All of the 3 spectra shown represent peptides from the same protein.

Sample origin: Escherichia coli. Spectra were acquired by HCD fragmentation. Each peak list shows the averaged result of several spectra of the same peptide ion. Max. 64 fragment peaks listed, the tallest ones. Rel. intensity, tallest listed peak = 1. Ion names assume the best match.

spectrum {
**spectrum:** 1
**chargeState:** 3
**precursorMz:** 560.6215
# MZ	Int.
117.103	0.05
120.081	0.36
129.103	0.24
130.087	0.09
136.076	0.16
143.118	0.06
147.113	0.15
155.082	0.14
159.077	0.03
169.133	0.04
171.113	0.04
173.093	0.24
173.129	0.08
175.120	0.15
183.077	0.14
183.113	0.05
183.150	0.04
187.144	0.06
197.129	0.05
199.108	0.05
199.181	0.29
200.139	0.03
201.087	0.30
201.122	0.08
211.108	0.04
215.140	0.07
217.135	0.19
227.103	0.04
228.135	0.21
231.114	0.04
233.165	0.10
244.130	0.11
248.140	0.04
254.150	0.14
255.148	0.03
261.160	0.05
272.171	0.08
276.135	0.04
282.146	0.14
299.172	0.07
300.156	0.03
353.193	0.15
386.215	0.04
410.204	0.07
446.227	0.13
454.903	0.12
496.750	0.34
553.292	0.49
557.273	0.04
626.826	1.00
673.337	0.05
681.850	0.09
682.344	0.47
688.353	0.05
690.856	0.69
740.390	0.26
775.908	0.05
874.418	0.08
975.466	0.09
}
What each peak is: 626.826 (y10++); 690.856 (y11++); 553.292 (y9++); 682.344 (y11-NH3++); 120.081 (imm F); 496.750 (y8++); 201.087 (b2); 740.390 (y12++); 173.093 (a2); 228.135 (int. VQ); 136.076 (imm Y); 175.120 (y1); 353.193 (y5++); 183.077 (b2-H2O); 282.146 (b3-H2O); 446.227 (y7++); 233.165 (int. FL-CO); 681.850 (y11-H2O++); 272.171 (y2); 874.418 (y7-NH3); 215.140 (int. LT); 299.172 (int. AVQ); 410.204 (b4-H2O); 187.144 (int. LT-CO); 143.118 (int. AV-CO); 197.129 (int. LT-H2O); 261.160 (int. FL); 775.908 (y13++); 248.140 (int. QF-CO); 386.215 (y3); 171.113 (int. AV); 557.273 (b5-H2O); 276.135 (int. QF); 159.077 (int. TG); 200.139 (int. VQ-CO); 300.156 (b3); 255.148 (y2-NH3)
Peptide call: EAVQFLTGEYRNPR (prob. 99%)

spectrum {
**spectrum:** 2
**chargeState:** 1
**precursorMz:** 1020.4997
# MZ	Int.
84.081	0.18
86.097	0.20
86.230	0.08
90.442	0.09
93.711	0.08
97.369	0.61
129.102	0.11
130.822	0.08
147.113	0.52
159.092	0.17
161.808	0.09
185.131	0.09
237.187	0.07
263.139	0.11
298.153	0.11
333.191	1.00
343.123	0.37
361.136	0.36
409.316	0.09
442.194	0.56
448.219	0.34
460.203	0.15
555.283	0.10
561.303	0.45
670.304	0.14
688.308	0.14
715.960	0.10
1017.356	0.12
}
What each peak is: 333.191 (y2); 442.194 (b5-H2O); 147.113 (y1); 561.303 (y4); 343.123 (b4-H2O); 361.136 (b4); 448.219 (y3); 86.097 (imm L/I); 84.081 (imm K-NH3); 159.092 (imm W); 460.203 (b5); 688.308 (b7); 670.304 (b7-H2O); 129.102 (y1-H2O); 555.283 (b6-H2O)
Peptide call: DSGTVLDWK (prob. 99%)

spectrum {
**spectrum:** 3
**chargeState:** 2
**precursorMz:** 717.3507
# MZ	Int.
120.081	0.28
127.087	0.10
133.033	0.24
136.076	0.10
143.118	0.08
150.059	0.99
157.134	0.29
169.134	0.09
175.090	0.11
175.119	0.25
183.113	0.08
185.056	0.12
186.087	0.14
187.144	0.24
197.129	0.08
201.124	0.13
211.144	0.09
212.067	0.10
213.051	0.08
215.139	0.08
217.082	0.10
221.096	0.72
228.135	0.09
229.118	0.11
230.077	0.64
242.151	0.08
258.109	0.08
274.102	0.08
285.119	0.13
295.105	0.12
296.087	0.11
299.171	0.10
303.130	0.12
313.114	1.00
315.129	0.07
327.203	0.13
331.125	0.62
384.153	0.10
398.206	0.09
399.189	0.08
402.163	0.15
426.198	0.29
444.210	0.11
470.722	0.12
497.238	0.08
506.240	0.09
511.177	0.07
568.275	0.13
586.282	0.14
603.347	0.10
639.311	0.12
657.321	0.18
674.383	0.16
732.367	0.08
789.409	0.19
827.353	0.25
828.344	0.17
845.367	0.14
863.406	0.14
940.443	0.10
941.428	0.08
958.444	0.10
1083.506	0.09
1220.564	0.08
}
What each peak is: 313.114 (b3-H2O); 150.059 (y1); 221.096 (y2); 230.077 (b2); 331.125 (b3); 426.198 (b4-H2O); 827.353 (b8-H2O); 187.144 (int. TI-CO); 828.344 (b8-NH3); 402.163 (int. SEGQ); 845.367 (b8); 186.087 (int. GQ); 327.203 (int. AALA); 201.124 (int. IS); 303.130 (a3); 444.210 (b4); 217.082 (int. SE); 958.444 (b9); 940.443 (b9-H2O); 212.067 (b2-H2O); 299.171 (int. GQI); 1083.506 (b11-NH3); 213.051 (b2-NH3); 274.102 (int. SEG); 215.139 (int. TI); 183.113 (int. IS-H2O); 197.129 (int. TI-H2O); 941.428 (b9-NH3); 242.151 (int. QI); 315.129 (int. EGQ)
Peptide call: DNTISEGQIAALAM (prob. 99%)

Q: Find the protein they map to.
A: Thymidine phosphorylase (deoA, P07650).

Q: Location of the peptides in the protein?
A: DNTISEGQIAALAM (31-44), DSGTVLDWK (65-73), EAVQFLTGEYRNPR (258-271).

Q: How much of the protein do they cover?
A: The sequence coverage is 37 of 440 residues, equal to 8%.